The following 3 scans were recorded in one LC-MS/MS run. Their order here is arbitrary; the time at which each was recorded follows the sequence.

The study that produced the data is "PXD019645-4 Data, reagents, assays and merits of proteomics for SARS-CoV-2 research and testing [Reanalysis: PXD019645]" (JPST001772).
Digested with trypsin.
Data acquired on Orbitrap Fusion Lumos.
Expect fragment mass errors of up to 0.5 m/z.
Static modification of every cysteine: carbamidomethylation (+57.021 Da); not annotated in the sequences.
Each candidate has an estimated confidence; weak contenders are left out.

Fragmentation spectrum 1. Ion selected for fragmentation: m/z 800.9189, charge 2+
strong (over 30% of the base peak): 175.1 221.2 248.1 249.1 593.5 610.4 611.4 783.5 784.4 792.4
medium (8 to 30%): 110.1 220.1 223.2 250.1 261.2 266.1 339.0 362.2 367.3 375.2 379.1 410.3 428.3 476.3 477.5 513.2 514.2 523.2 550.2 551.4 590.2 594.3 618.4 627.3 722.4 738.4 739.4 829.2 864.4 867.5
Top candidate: QHINNQQQPPQLR
Confidence in the match: 0.99
Interpreted peaks: 175.1 y1; 513.2 y4; 610.4 y5; 738.4 y6; 266.1 b2; 379.1 b3; 593.5 b10 2+; 248.1 b2-H2O; 249.1 b2-NH3; 362.2 b3-NH3; 476.3 b4-NH3; 590.2 b5-NH3; 792.4 prec-H2O 2+; 110.1 imm H; 611.4 y5 isotope; 739.4 y6 isotope
Retention time: 4.5 min

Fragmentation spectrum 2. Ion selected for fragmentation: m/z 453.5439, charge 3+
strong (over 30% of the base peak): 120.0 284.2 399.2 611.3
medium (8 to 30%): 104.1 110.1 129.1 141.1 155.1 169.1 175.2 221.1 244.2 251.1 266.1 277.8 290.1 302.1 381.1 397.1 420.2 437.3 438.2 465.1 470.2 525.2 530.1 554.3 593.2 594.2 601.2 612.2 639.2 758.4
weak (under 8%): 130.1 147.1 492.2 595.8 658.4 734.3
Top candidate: APADDMFGVGNHK
Confidence in the match: 0.99
Interpreted peaks: 147.1 y1; 284.2 y2; 554.3 y5; 277.8 y5 2+; 611.3 y6; 758.4 y7; 595.8 y11 2+; 169.1 b2; 470.2 b5; 601.2 b6; 129.1 y1-H2O; 266.1 y2-H2O; 437.3 y4-H2O; 438.2 y4-NH3; 141.1 a2; 104.1 imm M; 110.1 imm H; 120.0 imm F; 612.2 y6 isotope
Retention time: 7.0 min

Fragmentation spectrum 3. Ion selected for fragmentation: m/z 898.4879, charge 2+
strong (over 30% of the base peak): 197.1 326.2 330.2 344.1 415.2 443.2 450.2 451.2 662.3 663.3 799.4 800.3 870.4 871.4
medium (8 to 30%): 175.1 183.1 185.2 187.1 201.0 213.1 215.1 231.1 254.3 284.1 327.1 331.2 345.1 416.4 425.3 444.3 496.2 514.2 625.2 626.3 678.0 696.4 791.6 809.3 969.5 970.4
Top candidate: ITEVLASLVAHPDFQR
Confidence in the match: 0.99
Interpreted peaks: 175.1 y1; 450.2 y3; 662.3 y5; 799.4 y6; 870.4 y7; 969.5 y8; 791.6 y14 2+; 215.1 b2; 344.1 b3; 443.2 b4; 197.1 b2-H2O; 326.2 b3-H2O; 425.3 b4-H2O; 696.4 b7-H2O; 187.1 a2; 415.2 a4; 444.3 b4 isotope; 451.2 y3 isotope
Retention time: 12.8 min